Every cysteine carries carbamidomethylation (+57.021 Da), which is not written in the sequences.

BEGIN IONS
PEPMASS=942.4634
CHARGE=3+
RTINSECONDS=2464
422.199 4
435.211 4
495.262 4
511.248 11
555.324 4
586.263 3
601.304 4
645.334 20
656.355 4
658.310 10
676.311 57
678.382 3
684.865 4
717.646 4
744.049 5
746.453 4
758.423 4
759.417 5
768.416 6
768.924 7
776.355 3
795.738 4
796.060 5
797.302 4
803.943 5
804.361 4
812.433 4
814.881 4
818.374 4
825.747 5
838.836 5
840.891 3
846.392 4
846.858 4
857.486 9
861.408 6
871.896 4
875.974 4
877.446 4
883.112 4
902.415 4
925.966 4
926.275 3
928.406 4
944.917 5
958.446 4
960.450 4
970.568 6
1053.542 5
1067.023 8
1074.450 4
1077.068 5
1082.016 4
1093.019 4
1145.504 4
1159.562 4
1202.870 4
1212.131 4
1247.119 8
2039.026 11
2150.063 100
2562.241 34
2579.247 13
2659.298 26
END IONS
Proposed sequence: AAAQGFVLVINNRPDGEDPGQPSSASVE (fairly confident)
Mods: none
Calculated mass: 2824.3628 Da
Error: +2.0 ppm
Intensity explained: 46%
Protein's organism: Caulobacter vibrioides
Observed mass: 2824.368 Da
Cleavage: one end was not made by the enzyme
Peaks accounted for:
| m/z | ion |
|---|---|
| 645.334 | b(7) |
| 658.310 | y(7)-H2O |
| 676.311 | y(7) |
| 758.423 | b(8) |
| 812.433 | b(16)++ |
| 857.486 | b(9) |
| 928.406 | y(18)++ |
| 958.446 | y(10) |
| 970.568 | b(10) |
| 1067.023 | b(21)-NH3++ |
| 1082.016 | y(21)-H2O++ |
| 2150.063 | b(21) |
| 2579.247 | b(26) |

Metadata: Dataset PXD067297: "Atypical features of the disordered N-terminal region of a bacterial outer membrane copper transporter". Material from Caulobacter vibrioides NA1000 was analysed. Experimental condition: strain: NA1000; medium: PYE. Proteins were proteolysed with trypsin. The spectra were recorded on timsTOF Pro.